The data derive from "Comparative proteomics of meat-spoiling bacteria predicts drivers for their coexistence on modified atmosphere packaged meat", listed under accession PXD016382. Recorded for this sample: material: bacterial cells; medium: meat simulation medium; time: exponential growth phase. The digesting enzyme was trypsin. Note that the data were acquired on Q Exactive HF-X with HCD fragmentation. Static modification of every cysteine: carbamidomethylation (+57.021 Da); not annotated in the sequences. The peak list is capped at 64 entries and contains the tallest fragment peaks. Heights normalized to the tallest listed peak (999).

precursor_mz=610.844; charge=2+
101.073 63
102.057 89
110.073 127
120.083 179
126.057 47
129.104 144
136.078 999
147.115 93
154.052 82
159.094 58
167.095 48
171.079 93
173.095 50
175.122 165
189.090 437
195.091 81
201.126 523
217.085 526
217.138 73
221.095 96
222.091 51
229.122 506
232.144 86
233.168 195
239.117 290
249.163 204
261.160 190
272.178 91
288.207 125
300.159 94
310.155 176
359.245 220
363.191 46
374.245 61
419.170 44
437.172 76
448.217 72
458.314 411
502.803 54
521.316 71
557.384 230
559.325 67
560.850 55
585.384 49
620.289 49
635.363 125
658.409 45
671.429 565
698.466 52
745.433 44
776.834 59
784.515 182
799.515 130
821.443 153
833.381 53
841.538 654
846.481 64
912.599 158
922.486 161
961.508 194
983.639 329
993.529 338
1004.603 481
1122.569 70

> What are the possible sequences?
SEYGLNVVAIR
Conf.: 0.99

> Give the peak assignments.
- E immonium, 102.057
- Y immonium, 136.078
- y1, 175.122
- a2, 189.090
- b2, 217.085
- internal-YG, 221.095
- y2, 288.207
- y3, 359.245
- b4, 437.172
- y4, 458.314
- y9++, 502.803
- y5, 557.384
- y6, 671.429
- y7, 784.515
- y8, 841.538
- y9, 1004.603
Probable co-eluting peptide: VEATWNFINK (2+, m/z 611.33): y1 147.115, b2 229.122, y2 261.160, b3 300.159, y3 374.245, y4 521.316, y5 635.363, y6 821.443, y7 922.486, y8 993.529, y9 1122.569